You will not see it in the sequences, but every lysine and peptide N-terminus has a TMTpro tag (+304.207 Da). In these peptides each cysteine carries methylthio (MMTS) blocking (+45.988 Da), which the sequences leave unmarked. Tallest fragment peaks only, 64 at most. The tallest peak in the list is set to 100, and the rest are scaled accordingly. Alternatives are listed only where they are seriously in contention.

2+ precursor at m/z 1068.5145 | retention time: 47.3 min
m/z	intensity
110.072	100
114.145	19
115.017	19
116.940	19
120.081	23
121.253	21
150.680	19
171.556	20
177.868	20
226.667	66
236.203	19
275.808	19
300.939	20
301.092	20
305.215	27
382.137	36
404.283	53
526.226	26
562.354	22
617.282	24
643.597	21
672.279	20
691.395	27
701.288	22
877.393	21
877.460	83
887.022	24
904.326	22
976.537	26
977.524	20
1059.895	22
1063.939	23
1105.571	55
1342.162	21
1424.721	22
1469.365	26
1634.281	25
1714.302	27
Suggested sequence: VTGEADVEFATHEDAVAA - probable
Modifications: only the fixed ones
Elemental formula: C86[13C]7H143N21[15N]2O34
Monoisotopic mass: 2135.0343 Da
Mass error: -9.3 ppm
Share of listed intensity explained: 43%
Cleavages seen: 7 of 17
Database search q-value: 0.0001
Peptide ends: one end was not made by the enzyme
Peak labels:
110.072	100	imm H
114.145	19	unassigned
115.017	19	unassigned
116.940	19	unassigned
120.081	23	imm F
121.253	21	unassigned
150.680	19	unassigned
171.556	20	unassigned
177.868	20	unassigned
226.667	66	unassigned
236.203	19	unassigned
275.808	19	unassigned
300.939	20	unassigned
301.092	20	unassigned
305.215	27	intact tag
382.137	36	internal HED
404.283	53	b1
526.226	26	unassigned
562.354	22	b3
617.282	24	unassigned
643.597	21	unassigned
672.279	20	unassigned
691.395	27	b4
701.288	22	unassigned
877.393	21	unassigned
877.460	83	b6
887.022	24	unassigned
904.326	22	unassigned
976.537	26	b7
977.524	20	unassigned
1059.895	22	unassigned
1063.939	23	unassigned
1105.571	55	b8
1342.162	21	unassigned
1424.721	22	b11
1469.365	26	unassigned
1634.281	25	unassigned
1714.302	27	unassigned

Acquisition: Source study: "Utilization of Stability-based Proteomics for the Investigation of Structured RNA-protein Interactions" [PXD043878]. Organism: Homo sapiens. The sample: strain: LNCaP; material: nuclear lysate. Cleaved with trypsin. Fragment spectra were generated by HCD and measured on Orbitrap Exploris 480.